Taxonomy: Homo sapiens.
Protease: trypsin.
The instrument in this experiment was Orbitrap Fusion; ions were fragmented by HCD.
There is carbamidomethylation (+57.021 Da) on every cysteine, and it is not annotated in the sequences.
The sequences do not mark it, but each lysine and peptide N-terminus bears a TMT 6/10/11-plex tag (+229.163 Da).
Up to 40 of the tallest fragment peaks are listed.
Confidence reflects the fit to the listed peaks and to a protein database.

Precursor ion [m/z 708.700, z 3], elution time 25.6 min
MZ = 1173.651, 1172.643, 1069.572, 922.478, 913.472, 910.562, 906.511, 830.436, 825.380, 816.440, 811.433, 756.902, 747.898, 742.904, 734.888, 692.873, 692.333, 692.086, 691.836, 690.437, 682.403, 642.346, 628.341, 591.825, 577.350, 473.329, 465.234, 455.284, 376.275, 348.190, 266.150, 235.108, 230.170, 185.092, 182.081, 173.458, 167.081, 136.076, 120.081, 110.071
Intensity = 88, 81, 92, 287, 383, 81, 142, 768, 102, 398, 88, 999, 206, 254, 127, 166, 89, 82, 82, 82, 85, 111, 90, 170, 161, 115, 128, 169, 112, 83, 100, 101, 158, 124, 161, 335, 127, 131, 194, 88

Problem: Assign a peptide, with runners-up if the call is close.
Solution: TEYSDKTTQFPSVY
Match probability: 0.99

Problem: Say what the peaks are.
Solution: 182.081 y1, 465.234 y4, 825.380 b5, 591.825 b6++, 642.346 b7++, 692.873 b8++, 756.902 b9++, 830.436 b10++, 922.478 b12++, 747.898 b9-H2O++, 913.472 b12-H2O++, 167.081 internal PS-H2O, 185.092 internal PS, 120.081 F immonium, 136.076 Y immonium, 230.170 whole tag